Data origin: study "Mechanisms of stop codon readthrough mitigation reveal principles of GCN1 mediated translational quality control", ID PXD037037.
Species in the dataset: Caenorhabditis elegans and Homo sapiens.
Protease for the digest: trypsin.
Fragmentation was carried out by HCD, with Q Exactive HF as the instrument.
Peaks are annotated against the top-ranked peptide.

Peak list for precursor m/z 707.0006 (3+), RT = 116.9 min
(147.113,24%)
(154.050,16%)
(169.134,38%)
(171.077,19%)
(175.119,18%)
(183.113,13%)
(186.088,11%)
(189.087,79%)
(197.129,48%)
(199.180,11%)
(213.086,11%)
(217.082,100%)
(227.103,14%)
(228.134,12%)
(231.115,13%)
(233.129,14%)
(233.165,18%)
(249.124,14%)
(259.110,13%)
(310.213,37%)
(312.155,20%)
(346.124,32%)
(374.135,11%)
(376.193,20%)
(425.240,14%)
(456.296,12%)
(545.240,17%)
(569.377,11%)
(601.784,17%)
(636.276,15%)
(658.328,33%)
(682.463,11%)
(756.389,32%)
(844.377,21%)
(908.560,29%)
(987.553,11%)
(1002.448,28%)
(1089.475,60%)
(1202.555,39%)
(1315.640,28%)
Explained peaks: 175.119 is y1, 376.193 is y4, 636.276 is y6, 844.377 is y8, 1002.448 is y10, 1089.475 is y11, 545.240 is y11++, 1202.555 is y12, 601.784 is y12++, 1315.640 is y13, 658.328 is y13++, 756.389 is y15++, 217.082 is b2, 346.124 is b3, 189.087 is a2, 169.134 is int. PV-CO, 197.129 is int. PV, 213.086 is int. DP, 310.213 is int. PVL, 312.155 is int. DPV, 425.240 is int. DPVL
Candidates, best first:
1) SEEFDPVLLSGTHAMEGSGR (99%)
Modified residues: none; Chemical formula: C89H139N25O33S; Precursor error: +5.3 ppm; Matched intensity: 72%; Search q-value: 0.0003; Source protein: Calcium-transporting ATPase (mca-2, O76833); Taxon: Caenorhabditis elegans; Observed mass: 2117.980 Da